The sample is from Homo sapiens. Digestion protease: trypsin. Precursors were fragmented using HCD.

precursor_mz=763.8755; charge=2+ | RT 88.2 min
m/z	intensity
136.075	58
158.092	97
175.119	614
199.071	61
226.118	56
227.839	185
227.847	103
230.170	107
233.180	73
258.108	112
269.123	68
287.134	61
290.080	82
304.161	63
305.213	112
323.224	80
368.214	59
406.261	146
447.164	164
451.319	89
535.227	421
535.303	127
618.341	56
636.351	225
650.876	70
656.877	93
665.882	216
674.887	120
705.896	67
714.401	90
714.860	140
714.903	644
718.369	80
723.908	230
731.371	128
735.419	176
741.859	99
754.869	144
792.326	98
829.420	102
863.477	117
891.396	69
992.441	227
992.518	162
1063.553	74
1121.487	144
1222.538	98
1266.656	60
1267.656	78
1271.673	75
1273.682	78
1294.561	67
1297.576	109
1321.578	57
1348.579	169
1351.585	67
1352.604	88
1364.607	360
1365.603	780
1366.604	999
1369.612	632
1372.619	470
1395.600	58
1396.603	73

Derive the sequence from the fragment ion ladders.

Taking the precursor at m/z 763.8755 with its charge of 2+, we get a neutral mass of 1525.736 Da.

y ladder, read from the C-terminal end, beginning with water plus a proton (19.018):
y1 175.119: +156.101 = R
y2 304.161: +129.042 = E
y4 535.227: +231.066 = a gap that may be A + C(+57.02) (this step gives no order)
y6 792.326: +257.099 = a gap that may be A + W, or C(+57.02) + P, or E + Q (this step gives no order)
y7 891.396: +99.070 = V
y8 992.441: +101.045 = T
y9 1121.487: +129.046 = E
Beyond the last y ion, up to the whole peptide (MH+): 405.26 = T with the terminal +304.21

b series, N-terminal end first, starting from the mass of a proton (1.007):
b1 406.261: +405.254 = T with the terminal +304.21
b2 535.303: +129.042 = E
b3 636.351: +101.048 = T
b4 735.419: +99.068 = V
b5 863.477: +128.058 = Q
b6 992.518: +129.041 = E
b7 1063.553: +71.035 = A
Remaining mass between the last b ion and MH+ - H2O: 445.18 = residues left unassigned

Across the two ladders, b 1063.553 to the complement of y 304.161: 160.04 = C(+57.02)

The spectrum is assigned to (tmtpro)-TETVQEAC(cam)ER, calculated mass 1525.737 Da.

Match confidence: very high, 99%
Fragment annotation: 158.092 y1-NH3; 175.119 y1; 287.134 y2-NH3; 304.161 y2; 305.213 intact tag; 406.261 b1; 447.164 y3-NH3; 535.227 y4; 535.303 b2; 618.341 b3-H2O; 636.351 b3; 735.419 b4; 754.869 p-H2O²⁺; 792.326 y6; 863.477 b5; 891.396 y7; 992.441 y8; 992.518 b6; 1063.553 b7; 1121.487 y9